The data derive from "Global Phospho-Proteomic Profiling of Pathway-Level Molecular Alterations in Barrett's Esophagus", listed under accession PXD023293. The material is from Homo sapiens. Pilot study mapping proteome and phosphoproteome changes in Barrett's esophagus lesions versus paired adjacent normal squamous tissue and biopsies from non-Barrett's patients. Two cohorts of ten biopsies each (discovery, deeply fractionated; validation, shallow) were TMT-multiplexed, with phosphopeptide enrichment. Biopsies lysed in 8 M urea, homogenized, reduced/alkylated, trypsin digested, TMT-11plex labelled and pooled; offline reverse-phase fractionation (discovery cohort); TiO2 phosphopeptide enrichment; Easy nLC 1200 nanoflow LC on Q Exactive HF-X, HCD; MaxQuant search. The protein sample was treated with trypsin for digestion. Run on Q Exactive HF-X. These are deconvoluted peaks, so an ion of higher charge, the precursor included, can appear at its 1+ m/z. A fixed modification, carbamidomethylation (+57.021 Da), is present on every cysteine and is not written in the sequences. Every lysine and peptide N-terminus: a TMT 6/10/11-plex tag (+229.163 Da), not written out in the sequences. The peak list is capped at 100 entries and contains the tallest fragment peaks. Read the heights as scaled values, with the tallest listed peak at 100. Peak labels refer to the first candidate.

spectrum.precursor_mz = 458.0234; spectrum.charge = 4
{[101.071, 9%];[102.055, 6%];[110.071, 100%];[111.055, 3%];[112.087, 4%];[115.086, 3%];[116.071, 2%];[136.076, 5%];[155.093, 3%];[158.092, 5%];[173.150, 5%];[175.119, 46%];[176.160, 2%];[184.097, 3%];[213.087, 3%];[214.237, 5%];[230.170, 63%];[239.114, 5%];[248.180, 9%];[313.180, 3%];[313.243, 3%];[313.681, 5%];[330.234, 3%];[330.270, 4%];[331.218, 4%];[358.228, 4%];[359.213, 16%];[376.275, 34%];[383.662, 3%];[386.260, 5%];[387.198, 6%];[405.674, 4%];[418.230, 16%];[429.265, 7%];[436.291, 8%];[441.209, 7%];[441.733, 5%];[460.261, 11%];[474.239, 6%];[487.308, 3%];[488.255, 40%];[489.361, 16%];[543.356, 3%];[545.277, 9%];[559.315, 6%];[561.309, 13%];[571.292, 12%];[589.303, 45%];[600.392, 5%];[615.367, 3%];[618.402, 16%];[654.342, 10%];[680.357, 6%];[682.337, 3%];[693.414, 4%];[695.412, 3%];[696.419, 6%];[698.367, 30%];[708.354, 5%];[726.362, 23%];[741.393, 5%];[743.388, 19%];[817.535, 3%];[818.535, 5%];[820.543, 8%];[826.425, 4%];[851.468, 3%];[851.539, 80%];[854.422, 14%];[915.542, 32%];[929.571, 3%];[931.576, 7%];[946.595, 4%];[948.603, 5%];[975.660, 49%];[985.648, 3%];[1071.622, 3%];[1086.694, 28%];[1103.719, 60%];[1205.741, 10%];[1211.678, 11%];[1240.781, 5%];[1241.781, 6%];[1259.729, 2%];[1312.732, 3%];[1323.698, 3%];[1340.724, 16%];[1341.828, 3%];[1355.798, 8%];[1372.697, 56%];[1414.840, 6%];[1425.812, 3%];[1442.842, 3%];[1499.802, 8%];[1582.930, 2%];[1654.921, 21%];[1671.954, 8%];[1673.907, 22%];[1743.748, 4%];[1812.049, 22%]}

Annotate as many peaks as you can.
Imm-Q (101.071), Imm-E (102.055), Imm-H (110.071), tag ion (230.170), internal TH (239.114), a1 (331.218), b1 (359.213), y1 (376.275), a2 (460.261), internal KE (487.308), b2 (488.255), y2 (489.361), y5-H2O++ (543.356), a3 (561.309), b3-H2O (571.292), b3 (589.303), y3-H2O (600.392), internal QKE (615.367), y3 (618.402), a4 (698.367), b4-H2O (708.354), b4 (726.362), a5 (826.425), b5 (854.422), y4 (975.660), y5-NH3 (1086.694), y5 (1103.719), b6 (1211.678), y6 (1240.781), y6 isotope (1241.781), a7 (1312.732), b7-NH3 (1323.698), b7 (1340.724), y7 (1341.828)

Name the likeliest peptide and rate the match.
EETHQKEIK
ID confidence: very strong
Other candidates: -

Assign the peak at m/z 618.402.
Peak at m/z 618.402, assigned y3: the last 3 residues (EIK), charge 1+.

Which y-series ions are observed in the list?
y1, y2, y3, y4, y5, y6 and y7.

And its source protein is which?
CAP-Gly domain-containing linker protein 1 (CLIP1, P30622), residues 581 to 589.

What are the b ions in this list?
b1, b2, b3, b4, b5, b6 and b7.